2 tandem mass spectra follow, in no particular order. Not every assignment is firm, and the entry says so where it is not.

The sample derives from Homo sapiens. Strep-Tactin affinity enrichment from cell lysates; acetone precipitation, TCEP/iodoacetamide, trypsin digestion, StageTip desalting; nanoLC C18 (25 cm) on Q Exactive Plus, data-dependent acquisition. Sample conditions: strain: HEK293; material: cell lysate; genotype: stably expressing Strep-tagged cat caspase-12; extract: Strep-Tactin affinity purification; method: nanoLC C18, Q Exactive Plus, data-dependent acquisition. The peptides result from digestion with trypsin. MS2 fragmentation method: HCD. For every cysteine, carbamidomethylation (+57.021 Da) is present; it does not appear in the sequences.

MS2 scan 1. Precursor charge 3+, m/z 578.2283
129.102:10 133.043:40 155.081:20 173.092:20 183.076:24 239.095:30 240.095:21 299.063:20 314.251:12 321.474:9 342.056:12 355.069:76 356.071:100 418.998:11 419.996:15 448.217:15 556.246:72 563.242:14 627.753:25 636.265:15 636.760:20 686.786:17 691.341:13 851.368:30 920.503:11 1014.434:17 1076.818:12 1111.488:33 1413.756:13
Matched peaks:
448.217	y4
563.242	y5
691.341	y6
851.368	y7
1014.434	y8
1111.488	y9
556.246	y9++
636.265	y10++
686.786	y11++
627.753	y10-NH3++
183.076	b2-H2O
173.092	a2
133.043	immonium C(cam)
Top candidate: EACTCPYCKDSEGR (almost certain)
Formula: C67H105N21O27S3
Bonds covered: 8 of 13
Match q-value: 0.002

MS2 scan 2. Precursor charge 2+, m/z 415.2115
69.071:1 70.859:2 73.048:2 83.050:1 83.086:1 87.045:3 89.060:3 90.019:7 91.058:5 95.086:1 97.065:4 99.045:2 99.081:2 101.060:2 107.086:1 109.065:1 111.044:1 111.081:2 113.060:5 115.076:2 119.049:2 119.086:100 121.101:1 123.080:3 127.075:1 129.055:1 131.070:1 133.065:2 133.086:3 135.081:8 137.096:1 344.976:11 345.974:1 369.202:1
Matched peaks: no assignments
Top candidate: TTPPGGGSR (about even)